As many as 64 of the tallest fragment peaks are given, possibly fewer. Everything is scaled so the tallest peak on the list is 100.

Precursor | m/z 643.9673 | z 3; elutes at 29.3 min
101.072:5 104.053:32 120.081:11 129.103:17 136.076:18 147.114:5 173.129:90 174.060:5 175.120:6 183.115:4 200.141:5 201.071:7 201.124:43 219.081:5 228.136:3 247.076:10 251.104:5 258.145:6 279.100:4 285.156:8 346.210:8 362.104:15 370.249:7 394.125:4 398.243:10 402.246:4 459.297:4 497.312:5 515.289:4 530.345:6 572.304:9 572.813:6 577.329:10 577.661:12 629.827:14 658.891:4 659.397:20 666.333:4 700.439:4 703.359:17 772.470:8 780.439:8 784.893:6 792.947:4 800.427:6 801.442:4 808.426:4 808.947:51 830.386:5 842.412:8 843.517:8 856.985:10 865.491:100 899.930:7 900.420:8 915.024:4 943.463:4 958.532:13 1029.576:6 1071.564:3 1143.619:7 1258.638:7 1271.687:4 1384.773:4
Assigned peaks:
175.120: y1
402.246: y3
530.345: y4
659.397: y5
772.470: y6
843.517: y7
958.532: y8
1029.576: y9
515.289: y9++
1143.619: y10
572.304: y10++
1258.638: y11
629.827: y11++
703.359: y12++
784.893: y13++
842.412: y14++
899.930: y15++
247.076: b2
362.104: b3
219.081: a2
394.125: internal DDY
104.053: imm. M
120.081: imm. F
136.076: imm. Y
Peptide: MDDYFDNADAIEKNLR
Confidence: confident
PTMs: none
Formula: C82H124N22O30S
Monoisotopic mass: 1928.8574 Da
Error: +11.7 ppm
Intensity explained: 33%
Bond coverage: 14 of 15
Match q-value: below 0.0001
Protein match: Carboxymuconolactone decarboxylase protein (DEACI_0993, A0A8S0WWN6)
Protein's organism: Acididesulfobacillus acetoxydans
Stretches of unproven order: N14-L15

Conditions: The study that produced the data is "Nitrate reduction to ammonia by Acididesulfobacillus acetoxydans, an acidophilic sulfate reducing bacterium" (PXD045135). Sample species: Acididesulfobacillus acetoxydans. Experimental condition: strain: DSM 29876; material: cells; medium: anoxic basal medium with glycerol and yeast extract; time: mid-exponential phase; treatment: sulfate as electron acceptor (20 mM sulfate). The proteins had been digested by trypsin. Instrument: Orbitrap Exploris 480 (fragmentation by HCD).